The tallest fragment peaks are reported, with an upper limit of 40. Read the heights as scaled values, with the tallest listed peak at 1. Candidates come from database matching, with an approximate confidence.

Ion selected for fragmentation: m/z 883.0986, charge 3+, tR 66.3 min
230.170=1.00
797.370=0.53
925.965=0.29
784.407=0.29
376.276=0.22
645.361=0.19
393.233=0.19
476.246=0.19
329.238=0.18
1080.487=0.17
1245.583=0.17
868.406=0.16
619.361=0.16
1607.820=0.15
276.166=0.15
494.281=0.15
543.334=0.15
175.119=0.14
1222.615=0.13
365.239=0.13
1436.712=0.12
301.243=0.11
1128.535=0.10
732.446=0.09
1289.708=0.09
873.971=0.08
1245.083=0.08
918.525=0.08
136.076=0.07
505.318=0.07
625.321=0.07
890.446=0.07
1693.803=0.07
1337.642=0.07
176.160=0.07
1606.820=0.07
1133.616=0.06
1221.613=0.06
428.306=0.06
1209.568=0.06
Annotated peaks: 376.276 -> y1, 505.318 -> y2, 619.361 -> y3, 732.446 -> y4, 918.525 -> y5, 1133.616 -> y7, 1289.708 -> y8, 645.361 -> y8++, 784.407 -> y10++, 890.446 -> y12++, 925.965 -> y13++, 393.233 -> b1, 494.281 -> b2, 625.321 -> b3, 797.370 -> b5, 868.406 -> b6, 1080.487 -> b8, 365.239 -> a1, 136.076 -> Imm-Y, 230.170 -> cleaved tag
Best candidate: [TMT6plex]-YTMGDAPDYDRSQWLNEK[TMT6plex] (99%)
Modified residues: a TMT 6/10/11-plex tag on the N-terminus and a TMT 6/10/11-plex tag on K18
Monoisotopic mass: 2646.2790 Da
Cleavages seen: 13 of 17
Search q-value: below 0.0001
Neutral mass: 2646.274 Da
Residues whose order the peaks leave open: G4-D5, P7-D8, Y9-D10, S12-Q13

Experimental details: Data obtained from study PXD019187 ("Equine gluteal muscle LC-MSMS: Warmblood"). This sample is of Equus caballus origin. Conditions of this sample: strain: Warmblood; material: gluteus medius muscle; mixed groups: myofibrillar myopathy and control horses in one TMT10 set; extract: RIPA buffer protein extract, tryptic peptides. Digestion of the proteins employed trypsin. Measured on Q Exactive HF.